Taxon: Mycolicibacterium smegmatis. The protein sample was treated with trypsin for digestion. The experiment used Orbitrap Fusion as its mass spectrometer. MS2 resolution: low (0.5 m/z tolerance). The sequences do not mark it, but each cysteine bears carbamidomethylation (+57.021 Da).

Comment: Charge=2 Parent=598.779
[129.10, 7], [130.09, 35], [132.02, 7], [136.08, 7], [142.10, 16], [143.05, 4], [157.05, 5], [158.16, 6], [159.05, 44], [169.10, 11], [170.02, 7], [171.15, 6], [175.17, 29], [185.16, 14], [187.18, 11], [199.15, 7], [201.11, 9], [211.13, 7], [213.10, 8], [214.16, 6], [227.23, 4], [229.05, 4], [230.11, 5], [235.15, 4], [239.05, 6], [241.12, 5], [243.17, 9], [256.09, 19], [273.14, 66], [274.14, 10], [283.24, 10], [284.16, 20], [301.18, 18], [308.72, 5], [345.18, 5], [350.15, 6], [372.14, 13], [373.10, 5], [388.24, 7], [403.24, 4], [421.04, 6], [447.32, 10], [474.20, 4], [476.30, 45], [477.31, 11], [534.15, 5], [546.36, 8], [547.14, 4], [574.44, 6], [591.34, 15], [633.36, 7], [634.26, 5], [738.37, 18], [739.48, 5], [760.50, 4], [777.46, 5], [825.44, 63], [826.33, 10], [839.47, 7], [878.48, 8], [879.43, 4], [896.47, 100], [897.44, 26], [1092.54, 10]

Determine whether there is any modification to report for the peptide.
No modifications to list.

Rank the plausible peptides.
NWASFDAMVR
Conf.: 99%

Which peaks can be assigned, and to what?
ion	m/z
y8	896.47
a2	273.14
y7	825.44
y4	476.30
immonium W	159.05
y1	175.17
y8 M+1	897.44
b2-NH3	284.16
y6	738.37
b2	301.18
y5	591.34
b3	372.14
y4 M+1	477.31
b2-H2O	283.24
y7 M+1	826.33
y8-H2O	878.48
y3-NH3	388.24
y1-NH3	158.16
y6 M+1	739.48
y1-H2O	157.05
b3 M+1	373.10

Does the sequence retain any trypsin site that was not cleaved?
No site was missed.

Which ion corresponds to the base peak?
m/z 896.47 is labelled y8, which refers to the last 8 residues (ASFDAMVR), charge 1+.